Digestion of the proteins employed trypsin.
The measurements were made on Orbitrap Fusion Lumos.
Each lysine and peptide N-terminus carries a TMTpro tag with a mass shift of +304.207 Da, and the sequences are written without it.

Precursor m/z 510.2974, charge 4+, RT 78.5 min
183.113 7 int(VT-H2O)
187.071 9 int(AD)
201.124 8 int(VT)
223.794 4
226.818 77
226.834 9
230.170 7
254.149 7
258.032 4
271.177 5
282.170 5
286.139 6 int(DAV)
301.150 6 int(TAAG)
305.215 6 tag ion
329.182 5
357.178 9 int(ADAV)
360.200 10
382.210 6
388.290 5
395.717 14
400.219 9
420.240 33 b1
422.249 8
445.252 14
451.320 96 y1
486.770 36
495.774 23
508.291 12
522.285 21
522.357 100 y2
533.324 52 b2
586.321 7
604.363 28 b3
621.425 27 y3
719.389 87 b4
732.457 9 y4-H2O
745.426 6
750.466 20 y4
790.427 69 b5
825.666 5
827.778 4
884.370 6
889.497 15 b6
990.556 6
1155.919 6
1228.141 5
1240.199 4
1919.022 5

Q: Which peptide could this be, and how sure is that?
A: DIADAVTAAGVEVAK (0.99)

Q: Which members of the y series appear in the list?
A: y1, y2, y3 and y4.